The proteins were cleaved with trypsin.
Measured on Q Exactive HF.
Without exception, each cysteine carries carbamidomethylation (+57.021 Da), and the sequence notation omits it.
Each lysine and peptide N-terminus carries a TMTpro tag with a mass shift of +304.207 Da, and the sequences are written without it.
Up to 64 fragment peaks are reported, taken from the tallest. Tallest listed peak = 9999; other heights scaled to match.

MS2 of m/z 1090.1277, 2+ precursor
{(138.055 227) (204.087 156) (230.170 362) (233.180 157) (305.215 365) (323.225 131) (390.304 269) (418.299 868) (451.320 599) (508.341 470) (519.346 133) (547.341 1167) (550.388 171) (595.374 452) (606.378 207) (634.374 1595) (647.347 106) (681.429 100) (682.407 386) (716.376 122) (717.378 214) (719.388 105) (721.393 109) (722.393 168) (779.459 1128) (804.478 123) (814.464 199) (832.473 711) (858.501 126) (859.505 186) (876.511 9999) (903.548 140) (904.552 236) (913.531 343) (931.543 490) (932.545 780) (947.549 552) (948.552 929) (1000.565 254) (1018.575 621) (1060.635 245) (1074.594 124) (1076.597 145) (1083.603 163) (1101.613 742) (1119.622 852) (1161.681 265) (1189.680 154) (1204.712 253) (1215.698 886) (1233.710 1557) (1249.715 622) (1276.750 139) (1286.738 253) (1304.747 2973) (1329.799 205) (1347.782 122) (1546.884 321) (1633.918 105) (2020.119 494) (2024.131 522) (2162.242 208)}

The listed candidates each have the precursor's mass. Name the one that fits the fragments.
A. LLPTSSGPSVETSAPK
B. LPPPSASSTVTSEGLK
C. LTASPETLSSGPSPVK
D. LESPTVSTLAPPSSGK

D

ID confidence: 99%
Explained peaks: 451.320 -> y1, 508.341 -> y2, 595.374 -> y3, 682.407 -> y4, 779.459 -> y5, 876.511 -> y6, 947.549 -> y7, 1060.635 -> y8, 1161.681 -> y9, 1347.782 -> y11, 418.299 -> b1, 547.341 -> b2, 634.374 -> b3, 832.473 -> b5, 931.543 -> b6, 1018.575 -> b7, 1119.622 -> b8, 858.501 -> y6-H2O, 814.464 -> b5-H2O, 913.531 -> b6-H2O, 1000.565 -> b7-H2O, 1101.613 -> b8-H2O, 390.304 -> a1, 519.346 -> a2, 606.378 -> a3, 804.478 -> a5, 903.548 -> a6, 305.215 -> intact tag